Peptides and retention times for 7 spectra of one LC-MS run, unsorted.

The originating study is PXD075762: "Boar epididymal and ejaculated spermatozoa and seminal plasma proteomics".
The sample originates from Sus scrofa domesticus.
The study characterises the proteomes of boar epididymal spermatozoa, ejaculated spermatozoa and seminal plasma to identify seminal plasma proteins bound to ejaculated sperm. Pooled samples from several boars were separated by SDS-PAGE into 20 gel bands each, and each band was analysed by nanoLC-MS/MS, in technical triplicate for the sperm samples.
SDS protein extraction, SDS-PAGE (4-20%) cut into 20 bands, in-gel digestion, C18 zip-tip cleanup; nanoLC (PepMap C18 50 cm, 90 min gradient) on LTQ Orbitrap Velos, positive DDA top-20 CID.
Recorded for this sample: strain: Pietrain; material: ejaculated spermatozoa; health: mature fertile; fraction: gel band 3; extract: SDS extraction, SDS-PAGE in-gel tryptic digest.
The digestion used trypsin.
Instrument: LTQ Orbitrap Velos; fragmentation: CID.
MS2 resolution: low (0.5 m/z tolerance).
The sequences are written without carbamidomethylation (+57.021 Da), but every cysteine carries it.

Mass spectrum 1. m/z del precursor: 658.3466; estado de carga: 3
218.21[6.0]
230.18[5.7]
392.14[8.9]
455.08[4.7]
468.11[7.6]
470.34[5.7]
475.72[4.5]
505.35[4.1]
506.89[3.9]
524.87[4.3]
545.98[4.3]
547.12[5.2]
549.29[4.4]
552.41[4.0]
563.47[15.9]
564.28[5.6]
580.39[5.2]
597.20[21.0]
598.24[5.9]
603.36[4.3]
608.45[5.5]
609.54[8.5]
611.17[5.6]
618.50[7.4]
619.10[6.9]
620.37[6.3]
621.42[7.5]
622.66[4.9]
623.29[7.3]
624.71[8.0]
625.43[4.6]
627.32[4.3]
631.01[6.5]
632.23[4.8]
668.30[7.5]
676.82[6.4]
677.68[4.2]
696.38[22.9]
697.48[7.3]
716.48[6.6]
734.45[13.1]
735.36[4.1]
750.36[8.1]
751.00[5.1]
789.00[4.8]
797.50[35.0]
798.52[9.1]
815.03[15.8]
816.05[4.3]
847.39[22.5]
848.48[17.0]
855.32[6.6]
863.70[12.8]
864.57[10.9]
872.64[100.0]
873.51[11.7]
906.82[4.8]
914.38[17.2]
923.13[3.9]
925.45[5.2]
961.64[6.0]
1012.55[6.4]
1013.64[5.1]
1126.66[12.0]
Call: TKDEFLINSQTVEHIAK [99%]
Assignments:
- 218.21: y2
- 230.18: b2
- 506.89: y9²⁺
- 524.87: b9²⁺
- 597.20: y5
- 598.24: y5 13C
- 603.36: b5-H2O
- 620.37: y11²⁺
- 621.42: b5
- 624.71: y16³⁺
- 696.38: y6
- 697.48: y6 13C
- 734.45: b6
- 735.36: b6 13C
- 750.36: y13²⁺
- 797.50: y7
- 798.52: y7 13C
- 815.03: y14²⁺
- 847.39: b7
- 863.70: y15-H2O²⁺
- 872.64: y15²⁺
- 914.38: b16²⁺
- 925.45: y8
- 961.64: b8
- 1012.55: y9
- 1013.64: y9 13C
- 1126.66: y10
Elution time: 46.6 minutes

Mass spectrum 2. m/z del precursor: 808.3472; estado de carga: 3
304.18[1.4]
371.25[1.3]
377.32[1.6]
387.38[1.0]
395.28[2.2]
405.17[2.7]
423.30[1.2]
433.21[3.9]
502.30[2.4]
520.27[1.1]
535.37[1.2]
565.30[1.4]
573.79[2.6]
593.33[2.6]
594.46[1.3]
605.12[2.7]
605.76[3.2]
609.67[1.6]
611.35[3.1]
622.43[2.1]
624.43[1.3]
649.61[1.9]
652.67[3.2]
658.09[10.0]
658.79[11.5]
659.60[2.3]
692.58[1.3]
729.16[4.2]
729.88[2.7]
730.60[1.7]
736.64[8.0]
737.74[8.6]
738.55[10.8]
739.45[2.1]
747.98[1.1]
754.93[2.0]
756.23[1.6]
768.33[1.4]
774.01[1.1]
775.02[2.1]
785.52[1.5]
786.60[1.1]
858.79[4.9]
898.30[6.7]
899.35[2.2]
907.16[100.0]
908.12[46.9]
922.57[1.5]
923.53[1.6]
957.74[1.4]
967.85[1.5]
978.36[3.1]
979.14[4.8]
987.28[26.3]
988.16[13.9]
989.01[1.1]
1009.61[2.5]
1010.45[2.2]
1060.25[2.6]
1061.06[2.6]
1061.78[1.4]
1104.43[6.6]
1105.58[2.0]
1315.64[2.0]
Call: TDSFCPLQCPAHSHYSVCTR [99%]
Assignments:
- 573.79: y9²⁺
- 593.33: b5-H2O
- 594.46: b5-H2O 13C
- 611.35: b5
- 622.43: y5
- 658.09: y11²⁺
- 658.79: y16³⁺
- 736.64: y18³⁺
- 737.74: y12²⁺
- 907.16: y15²⁺
- 987.28: y16²⁺
- 1009.61: y8
Elution time: 38.9 minutes

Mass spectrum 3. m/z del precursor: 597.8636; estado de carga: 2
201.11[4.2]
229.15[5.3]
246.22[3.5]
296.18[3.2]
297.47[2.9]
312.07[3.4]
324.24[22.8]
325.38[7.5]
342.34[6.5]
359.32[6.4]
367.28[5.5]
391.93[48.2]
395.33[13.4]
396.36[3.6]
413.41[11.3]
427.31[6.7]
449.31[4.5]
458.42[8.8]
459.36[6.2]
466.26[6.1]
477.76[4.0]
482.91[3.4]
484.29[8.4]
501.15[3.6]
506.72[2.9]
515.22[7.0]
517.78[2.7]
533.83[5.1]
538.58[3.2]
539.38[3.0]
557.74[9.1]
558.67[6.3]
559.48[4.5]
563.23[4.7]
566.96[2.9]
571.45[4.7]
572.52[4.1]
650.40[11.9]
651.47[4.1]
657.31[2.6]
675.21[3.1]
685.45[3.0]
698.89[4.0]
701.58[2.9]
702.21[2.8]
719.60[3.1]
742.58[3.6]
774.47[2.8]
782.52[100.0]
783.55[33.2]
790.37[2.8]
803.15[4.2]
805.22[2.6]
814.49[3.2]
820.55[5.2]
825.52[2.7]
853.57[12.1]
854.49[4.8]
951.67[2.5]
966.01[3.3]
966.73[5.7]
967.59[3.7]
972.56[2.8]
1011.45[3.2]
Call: EVLAPQVVLAR [99%]
Assignments:
- 246.22: y2
- 324.24: b3-H2O
- 359.32: y3
- 391.93: y7²⁺
- 395.33: b4-H2O
- 396.36: b4-H2O 13C
- 413.41: b4
- 458.42: y4
- 484.29: y9²⁺
- 557.74: y5
- 685.45: y6
- 719.60: b7-H2O
- 782.52: y7
- 783.55: y7 13C
- 853.57: y8
- 854.49: y8 13C
- 966.73: y9
- 967.59: y9 13C
Elution time: 53.9 minutes

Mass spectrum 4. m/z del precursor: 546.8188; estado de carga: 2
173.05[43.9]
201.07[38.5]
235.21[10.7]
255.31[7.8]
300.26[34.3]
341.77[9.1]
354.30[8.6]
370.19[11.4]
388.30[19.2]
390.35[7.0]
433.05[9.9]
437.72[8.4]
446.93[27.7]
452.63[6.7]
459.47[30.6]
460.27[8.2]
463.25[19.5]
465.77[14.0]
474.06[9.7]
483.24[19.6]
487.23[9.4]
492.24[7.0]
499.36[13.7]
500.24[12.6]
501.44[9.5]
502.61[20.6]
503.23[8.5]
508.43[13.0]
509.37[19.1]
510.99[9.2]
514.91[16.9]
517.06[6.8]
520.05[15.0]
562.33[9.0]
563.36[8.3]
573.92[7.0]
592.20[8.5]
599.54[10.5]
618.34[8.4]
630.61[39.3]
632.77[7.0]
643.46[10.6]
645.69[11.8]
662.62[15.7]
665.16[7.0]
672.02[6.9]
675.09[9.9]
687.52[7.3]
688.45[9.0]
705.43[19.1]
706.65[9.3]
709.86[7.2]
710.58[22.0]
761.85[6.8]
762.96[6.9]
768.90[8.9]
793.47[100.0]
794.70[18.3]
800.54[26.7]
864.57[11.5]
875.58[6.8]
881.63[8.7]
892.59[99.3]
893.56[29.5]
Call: SIVYEIIQK [99%]
Assignments:
- 173.05: a2
- 201.07: b2
- 300.26: b3
- 388.30: y3
- 446.93: y7²⁺
- 463.25: b4
- 630.61: y5
- 687.52: b6-H2O
- 705.43: b6
- 793.47: y6
- 800.54: b7-H2O
- 875.58: y7-NH3
- 892.59: y7
- 893.56: y7 13C
Elution time: 52.2 minutes

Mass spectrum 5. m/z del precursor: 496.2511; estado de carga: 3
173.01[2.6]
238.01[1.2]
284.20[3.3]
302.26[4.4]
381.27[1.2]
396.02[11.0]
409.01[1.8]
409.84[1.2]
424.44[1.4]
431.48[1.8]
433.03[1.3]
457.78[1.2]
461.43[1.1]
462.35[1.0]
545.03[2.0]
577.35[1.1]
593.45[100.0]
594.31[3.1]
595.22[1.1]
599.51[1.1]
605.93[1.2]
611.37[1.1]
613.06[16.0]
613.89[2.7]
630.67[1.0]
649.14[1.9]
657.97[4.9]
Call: DGEPVQGLTKEGEK [99%]
Assignments:
- 173.01: b2
- 284.20: b3-H2O
- 302.26: b3
- 396.02: y11³⁺
- 593.45: y11²⁺
- 657.97: y12²⁺
Elution time: 27.3 minutes

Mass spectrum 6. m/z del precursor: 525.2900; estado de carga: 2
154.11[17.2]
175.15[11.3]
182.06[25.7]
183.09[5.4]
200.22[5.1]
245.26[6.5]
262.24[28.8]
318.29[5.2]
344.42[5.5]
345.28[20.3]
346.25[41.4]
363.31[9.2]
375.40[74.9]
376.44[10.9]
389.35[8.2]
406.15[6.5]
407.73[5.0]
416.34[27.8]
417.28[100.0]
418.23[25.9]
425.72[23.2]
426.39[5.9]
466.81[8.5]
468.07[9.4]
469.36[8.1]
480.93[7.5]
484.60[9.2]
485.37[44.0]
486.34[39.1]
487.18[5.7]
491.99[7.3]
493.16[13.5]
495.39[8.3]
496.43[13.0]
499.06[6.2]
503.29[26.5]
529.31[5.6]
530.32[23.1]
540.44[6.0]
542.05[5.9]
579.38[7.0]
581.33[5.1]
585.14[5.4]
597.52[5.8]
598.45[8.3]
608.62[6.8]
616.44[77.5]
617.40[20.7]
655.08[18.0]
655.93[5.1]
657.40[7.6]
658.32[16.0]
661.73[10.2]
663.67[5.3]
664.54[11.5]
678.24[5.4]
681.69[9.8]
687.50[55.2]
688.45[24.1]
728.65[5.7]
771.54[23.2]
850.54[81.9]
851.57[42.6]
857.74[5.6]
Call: QAYALQLSR [99%]
Assignments:
- 175.15: y1
- 182.06: b2-H2O
- 200.22: b2
- 245.26: y2-NH3
- 262.24: y2
- 344.42: y6²⁺
- 345.28: b3-H2O
- 346.25: b3-NH3
- 363.31: b3
- 375.40: y3
- 376.44: y3 13C
- 416.34: b4-H2O
- 425.72: y7²⁺
- 503.29: y4
- 529.31: b5-H2O
- 530.32: b5-NH3
- 598.45: y5-H2O
- 616.44: y5
- 617.40: y5 13C
- 657.40: b6-H2O
- 658.32: b6-NH3
- 687.50: y6
- 688.45: y6 13C
- 771.54: b7-NH3
- 850.54: y7
- 851.57: y7 13C
Elution time: 40.3 minutes

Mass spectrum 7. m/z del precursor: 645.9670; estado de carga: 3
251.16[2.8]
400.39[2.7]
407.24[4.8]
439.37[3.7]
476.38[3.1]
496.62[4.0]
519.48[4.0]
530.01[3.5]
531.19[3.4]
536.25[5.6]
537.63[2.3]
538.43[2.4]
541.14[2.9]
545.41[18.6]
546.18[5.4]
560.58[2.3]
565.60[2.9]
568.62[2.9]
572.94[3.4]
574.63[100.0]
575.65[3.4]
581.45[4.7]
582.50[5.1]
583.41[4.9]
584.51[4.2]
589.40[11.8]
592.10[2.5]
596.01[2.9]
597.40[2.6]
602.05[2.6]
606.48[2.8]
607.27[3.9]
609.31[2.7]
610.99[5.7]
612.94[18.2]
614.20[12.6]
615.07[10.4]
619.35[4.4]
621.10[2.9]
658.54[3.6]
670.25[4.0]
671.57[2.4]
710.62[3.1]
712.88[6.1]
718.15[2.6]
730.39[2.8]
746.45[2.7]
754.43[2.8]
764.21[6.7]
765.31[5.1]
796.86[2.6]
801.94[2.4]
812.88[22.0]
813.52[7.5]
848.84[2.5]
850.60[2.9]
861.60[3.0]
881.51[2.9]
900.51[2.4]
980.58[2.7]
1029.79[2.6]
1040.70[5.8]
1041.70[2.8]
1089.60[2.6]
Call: [Acetyl]-GDPPPDPEPPPQPSSSHR [99%]
Assignments:
- 545.41: y10²⁺
- 574.63: y16³⁺
- 612.94: y17³⁺
- 670.25: y6
- 812.88: y15²⁺ or b16²⁺
- 861.60: y16²⁺
- 1089.60: y10
Elution time: 32.9 minutes